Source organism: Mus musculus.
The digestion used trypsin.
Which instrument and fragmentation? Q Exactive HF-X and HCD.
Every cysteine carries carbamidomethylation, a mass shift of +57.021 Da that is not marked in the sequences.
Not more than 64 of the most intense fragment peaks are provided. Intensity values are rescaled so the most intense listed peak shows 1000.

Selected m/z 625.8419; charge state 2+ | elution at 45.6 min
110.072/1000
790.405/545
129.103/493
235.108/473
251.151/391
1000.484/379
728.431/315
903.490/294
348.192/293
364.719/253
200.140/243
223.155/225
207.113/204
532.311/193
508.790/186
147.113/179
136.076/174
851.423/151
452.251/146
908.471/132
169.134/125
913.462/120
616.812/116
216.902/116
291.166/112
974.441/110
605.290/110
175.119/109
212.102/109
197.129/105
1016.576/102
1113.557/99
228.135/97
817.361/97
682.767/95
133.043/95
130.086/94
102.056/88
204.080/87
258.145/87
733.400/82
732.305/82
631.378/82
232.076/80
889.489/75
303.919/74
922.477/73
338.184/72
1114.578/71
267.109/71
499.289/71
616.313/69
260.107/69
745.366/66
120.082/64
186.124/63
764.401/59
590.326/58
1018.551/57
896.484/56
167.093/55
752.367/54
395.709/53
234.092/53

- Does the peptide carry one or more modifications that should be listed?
  No, there is none to report.

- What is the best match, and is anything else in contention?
  AYLLGKEEATR [very strong, 99%]

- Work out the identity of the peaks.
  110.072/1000 [?]
790.405/545 [y7]
129.103/493 [?]
235.108/473 [b2]
251.151/391 [?]
1000.484/379 [?]
728.431/315 [?]
903.490/294 [y8]
348.192/293 [b3]
364.719/253 [?]
200.140/243 [?]
223.155/225 [?]
207.113/204 [a2]
532.311/193 [?]
508.790/186 [y9 2+]
147.113/179 [?]
136.076/174 [imm(Y)]
851.423/151 [?]
452.251/146 [y8 2+]
908.471/132 [?]
169.134/125 [?]
913.462/120 [?]
616.812/116 [?]
216.902/116 [?]
291.166/112 [?]
974.441/110 [?]
605.290/110 [y5]
175.119/109 [y1]
212.102/109 [?]
197.129/105 [?]
1016.576/102 [y9]
1113.557/99 [?]
228.135/97 [?]
817.361/97 [?]
682.767/95 [?]
133.043/95 [?]
130.086/94 [?]
102.056/88 [imm(E)]
204.080/87 [?]
258.145/87 [?]
733.400/82 [?]
732.305/82 [?]
631.378/82 [?]
232.076/80 [?]
889.489/75 [?]
303.919/74 [?]
922.477/73 [?]
338.184/72 [?]
1114.578/71 [?]
267.109/71 [?]
499.289/71 [?]
616.313/69 [?]
260.107/69 [?]
745.366/66 [?]
120.082/64 [?]
186.124/63 [?]
764.401/59 [?]
590.326/58 [y10 2+]
1018.551/57 [?]
896.484/56 [?]
167.093/55 [?]
752.367/54 [?]
395.709/53 [y7 2+]
234.092/53 [?]
Probably co-isolated: NLEHGCENSHEGVLGHPVIQSGK/4 at m/z 625.30, with y1 147.11, b2 228.14, y3 291.17, y5 532.31, y6 631.38, y7 728.43